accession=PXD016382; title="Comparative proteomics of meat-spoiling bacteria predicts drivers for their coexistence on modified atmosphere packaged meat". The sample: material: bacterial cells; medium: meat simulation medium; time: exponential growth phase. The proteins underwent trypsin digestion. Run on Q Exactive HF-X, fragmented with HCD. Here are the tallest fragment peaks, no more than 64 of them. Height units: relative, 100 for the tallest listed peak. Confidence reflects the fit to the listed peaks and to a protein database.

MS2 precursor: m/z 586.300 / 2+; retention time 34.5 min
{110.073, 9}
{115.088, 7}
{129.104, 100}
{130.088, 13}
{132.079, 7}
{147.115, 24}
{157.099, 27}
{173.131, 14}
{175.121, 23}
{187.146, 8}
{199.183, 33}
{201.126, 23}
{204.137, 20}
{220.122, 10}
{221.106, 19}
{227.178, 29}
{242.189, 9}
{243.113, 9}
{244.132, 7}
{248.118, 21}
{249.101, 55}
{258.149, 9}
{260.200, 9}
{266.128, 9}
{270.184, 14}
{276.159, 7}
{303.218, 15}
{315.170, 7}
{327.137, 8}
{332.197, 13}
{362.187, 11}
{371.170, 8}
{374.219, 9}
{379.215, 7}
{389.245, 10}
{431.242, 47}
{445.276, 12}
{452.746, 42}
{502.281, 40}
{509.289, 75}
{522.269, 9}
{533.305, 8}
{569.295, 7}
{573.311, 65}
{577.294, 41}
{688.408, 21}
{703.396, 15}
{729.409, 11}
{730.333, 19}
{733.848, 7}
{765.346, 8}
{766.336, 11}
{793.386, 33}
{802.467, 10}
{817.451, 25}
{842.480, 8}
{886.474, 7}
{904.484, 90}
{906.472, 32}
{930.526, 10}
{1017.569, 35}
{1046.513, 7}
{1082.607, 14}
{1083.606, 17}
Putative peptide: QHLGTMDLEK
Confidence: near certain
Elemental formula: C49H82N14O17S
Backbone bonds with an ion: 6 of 9
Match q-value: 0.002
Protein match: PTS glucose transporter subunit IIA (C122C_1135, A0A9Q3SYD2)
Organism: Leuconostoc gasicomitatum
Peak assignments:
m/z 110.073: imm(H)
m/z 129.104: y_1-H2O
m/z 130.088: y_1-NH3
m/z 147.115: y_1
m/z 248.118: b_2-H2O
m/z 249.101: b_2-NH3
m/z 258.149: y_2-H2O
m/z 266.128: b_2
m/z 276.159: y_2
m/z 362.187: b_3-NH3
m/z 379.215: b_3
m/z 389.245: y_3
m/z 522.269: y_9²⁺
m/z 577.294: parent-H2O²⁺
m/z 765.346: b_7-H2O
m/z 793.386: y_7
m/z 906.472: y_8
Probable second peptide in the scan: ILVKPAEEGSGVAAGGAAR (3+), giving y_1 175.121, b_2 227.178, y_4 374.219, y_5 431.242, y_6 502.281, y_9 729.409